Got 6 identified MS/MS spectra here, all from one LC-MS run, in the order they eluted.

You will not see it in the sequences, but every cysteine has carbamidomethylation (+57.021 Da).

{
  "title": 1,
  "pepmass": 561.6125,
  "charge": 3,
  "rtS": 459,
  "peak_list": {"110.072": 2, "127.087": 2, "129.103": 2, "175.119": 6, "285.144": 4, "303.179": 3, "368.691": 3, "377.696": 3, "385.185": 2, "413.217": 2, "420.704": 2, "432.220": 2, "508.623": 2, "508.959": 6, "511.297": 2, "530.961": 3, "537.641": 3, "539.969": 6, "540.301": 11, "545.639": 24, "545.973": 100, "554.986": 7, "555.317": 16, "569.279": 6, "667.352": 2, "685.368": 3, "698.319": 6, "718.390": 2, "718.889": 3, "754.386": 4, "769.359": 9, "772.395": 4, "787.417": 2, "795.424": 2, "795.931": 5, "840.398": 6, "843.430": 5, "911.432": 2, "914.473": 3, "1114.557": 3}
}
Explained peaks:
y1 +R: 175.119
y2 +Q: 303.179
y3 +E: 432.220
y4 +H: 569.279
y4²⁺: 285.144
y5 +E: 698.319
y6 +A: 769.359
y6²⁺: 385.185
y7 +A: 840.398
y7²⁺: 420.704
y8 +A: 911.432
b5: 511.297
b7 +SS: 685.368
b8 +S: 772.395
b9 +A: 843.430
b10 +A: 914.473
b12 +AE: 1114.557
b7-H2O: 667.352
b8-H2O: 754.386
b8-H2O²⁺: 377.696
b9-H2O²⁺: 413.217
Imm-H: 110.072
Plausible peptides: {"RPASVSSSAAAEHEQR": 0.99}
Mass error: +1.5 ppm
Neutral mass: 1681.816 Da

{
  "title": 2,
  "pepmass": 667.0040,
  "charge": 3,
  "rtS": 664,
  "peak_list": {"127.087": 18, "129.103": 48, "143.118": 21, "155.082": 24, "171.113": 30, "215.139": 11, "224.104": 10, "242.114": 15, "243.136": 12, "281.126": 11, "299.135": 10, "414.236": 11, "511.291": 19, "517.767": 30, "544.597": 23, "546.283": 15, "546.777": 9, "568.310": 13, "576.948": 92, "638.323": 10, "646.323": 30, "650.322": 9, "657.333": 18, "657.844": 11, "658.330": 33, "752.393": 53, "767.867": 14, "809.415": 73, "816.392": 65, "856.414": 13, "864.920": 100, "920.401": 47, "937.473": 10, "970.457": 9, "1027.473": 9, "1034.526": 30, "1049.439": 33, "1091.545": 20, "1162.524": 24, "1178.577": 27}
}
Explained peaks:
y12²⁺: 646.323
y15²⁺ +GGE: 767.867
y16²⁺ +P: 816.392
y17²⁺ +P: 864.920
y17³⁺: 576.948
y17-NH3²⁺: 856.414
b3-H2O²⁺: 127.087
Plausible peptides: {"AAKPPGGEPGDRPEEAAPPR": 0.90}
Mass error: -0.9 ppm
Neutral mass: 1997.990 Da

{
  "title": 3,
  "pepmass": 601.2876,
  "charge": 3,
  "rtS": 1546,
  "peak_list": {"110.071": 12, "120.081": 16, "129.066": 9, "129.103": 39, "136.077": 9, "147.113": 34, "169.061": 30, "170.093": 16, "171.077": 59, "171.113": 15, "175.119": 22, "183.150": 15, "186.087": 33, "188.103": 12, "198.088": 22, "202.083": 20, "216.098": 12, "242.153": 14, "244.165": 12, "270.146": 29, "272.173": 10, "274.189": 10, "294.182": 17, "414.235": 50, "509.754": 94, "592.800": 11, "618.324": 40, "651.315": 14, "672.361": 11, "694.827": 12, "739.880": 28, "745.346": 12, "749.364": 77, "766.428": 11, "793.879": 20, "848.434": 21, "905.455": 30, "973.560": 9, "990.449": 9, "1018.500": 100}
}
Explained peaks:
y1 +K: 147.113
y2 +F: 294.182
y10²⁺: 651.315
y11²⁺ +S: 694.827
y12²⁺ +T: 745.346
y13²⁺ +P: 793.879
b2 +QS: 216.098
y1-H2O: 129.103
b2-H2O: 198.088
a2: 188.103
Imm-F: 120.081
Imm-Y: 136.077
Plausible peptides: {"QSPTSPERDYSPYFK": 0.90}
Mass error: +5.0 ppm
Neutral mass: 1800.841 Da

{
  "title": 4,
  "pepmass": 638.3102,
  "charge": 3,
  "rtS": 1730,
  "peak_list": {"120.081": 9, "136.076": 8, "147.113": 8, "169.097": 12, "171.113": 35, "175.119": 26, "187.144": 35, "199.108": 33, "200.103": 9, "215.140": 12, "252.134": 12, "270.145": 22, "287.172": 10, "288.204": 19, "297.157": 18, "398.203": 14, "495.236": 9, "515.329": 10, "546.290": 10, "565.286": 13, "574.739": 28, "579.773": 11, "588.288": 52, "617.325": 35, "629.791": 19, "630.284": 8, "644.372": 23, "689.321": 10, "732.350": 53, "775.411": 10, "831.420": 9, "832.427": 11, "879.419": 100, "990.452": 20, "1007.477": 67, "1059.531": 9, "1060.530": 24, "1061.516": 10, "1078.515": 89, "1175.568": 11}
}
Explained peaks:
y1 +R: 175.119
y4 +QLV: 515.329
y5 +E: 644.372
y6 +M: 775.411
Plausible peptides: {"LADSHVESANNMEQLVR": 0.90}
Mass error: -1.1 ppm
Neutral mass: 1911.909 Da
Looks chimeric with: TPAQFDAEELR [z=2] - b2 199.108, b3 270.145, y2 288.204, b4 398.203, y4 546.290, y5 617.325, y6 732.350, y7 879.419, y8 1007.477, y9 1078.515, y10 1175.568

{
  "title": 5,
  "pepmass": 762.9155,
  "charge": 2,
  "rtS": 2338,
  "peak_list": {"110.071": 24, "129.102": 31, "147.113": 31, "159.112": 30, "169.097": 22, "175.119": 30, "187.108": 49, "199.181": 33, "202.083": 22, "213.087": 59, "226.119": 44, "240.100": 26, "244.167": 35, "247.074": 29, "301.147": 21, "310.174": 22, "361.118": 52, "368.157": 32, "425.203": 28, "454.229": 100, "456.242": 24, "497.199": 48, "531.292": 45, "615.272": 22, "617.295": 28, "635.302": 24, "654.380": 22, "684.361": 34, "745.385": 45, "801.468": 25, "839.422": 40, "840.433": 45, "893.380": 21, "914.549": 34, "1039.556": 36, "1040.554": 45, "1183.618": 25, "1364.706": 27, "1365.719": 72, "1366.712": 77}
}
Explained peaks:
y1 +K: 147.113
y2 +P: 244.167
y4 +PD: 456.242
y6 +VV: 654.380
b2 +SV: 187.108
y1-H2O: 129.102
b2-H2O: 169.097
a2: 159.112
Plausible peptides: {"SVADLSAVQVVPDPK": 0.90}
Mass error: -2.0 ppm
Neutral mass: 1523.816 Da

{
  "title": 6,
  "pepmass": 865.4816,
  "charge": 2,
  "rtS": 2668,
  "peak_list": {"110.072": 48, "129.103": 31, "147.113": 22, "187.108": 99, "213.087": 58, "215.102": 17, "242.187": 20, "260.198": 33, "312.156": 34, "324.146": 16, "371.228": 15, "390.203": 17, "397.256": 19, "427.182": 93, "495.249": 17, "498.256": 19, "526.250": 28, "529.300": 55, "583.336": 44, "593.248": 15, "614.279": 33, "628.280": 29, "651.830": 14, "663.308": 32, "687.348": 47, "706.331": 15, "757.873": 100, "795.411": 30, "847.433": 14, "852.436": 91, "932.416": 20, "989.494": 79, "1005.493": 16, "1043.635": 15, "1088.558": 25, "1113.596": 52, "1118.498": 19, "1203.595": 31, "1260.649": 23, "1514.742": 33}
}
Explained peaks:
y1 +K: 147.113
y5: 529.300
y11: 1113.596
y12 +F: 1260.649
b2 +LK: 242.187
b3 +E: 371.228
y1-H2O: 129.103
Plausible peptides: {"LKEVFPTAALMPGVEK": 0.90}
Mass error: +0.1 ppm
Neutral mass: 1728.949 Da

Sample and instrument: Organism: Bos taurus. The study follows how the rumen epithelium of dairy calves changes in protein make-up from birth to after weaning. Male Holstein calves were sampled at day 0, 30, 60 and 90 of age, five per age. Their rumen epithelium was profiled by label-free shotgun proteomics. Conditions of this sample: strain: Holstein; material: rumen epithelium. The digest was prepared with trypsin. Which instrument and fragmentation? Q Exactive HF and HCD.